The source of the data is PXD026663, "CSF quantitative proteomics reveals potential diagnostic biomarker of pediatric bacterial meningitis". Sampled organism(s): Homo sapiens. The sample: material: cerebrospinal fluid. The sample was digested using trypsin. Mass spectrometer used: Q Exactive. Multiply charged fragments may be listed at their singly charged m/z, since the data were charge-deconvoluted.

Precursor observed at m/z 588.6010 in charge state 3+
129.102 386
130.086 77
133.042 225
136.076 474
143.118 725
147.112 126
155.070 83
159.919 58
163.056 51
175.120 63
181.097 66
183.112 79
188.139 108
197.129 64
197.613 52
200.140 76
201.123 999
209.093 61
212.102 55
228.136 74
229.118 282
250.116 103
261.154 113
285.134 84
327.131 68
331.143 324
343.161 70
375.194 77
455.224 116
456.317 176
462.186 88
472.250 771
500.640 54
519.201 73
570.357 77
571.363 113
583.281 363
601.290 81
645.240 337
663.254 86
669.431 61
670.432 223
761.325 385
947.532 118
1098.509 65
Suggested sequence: (cam)-LC(cam)MGSGLNLC(cam)EPNNK
Confidence in the match: fairly high
Formula: C70H118N22O25S3
Theoretical neutral mass: 1762.7801 Da
Error: +0.6 ppm
Explained intensity: 54%
Protein match: Serotransferrin (TF, P02787)
Location: 516-530
Taxon: Homo sapiens
Fragment assignments: 129.102: y1-H2O+, 130.086: y1-NH3+, 133.042: immonium C(cam), 143.118: a1+, 147.112: y1+, 212.102: int. PN, 261.154: y2+, 331.143: b2+, 375.194: y3+, 455.224: y4-NH3+, 462.186: b3+, 472.250: y4+, 519.201: b4+, 583.281: y5-H2O+, 601.290: y5+, 645.240: b6-H2O+, 663.254: b6+, 761.325: y6+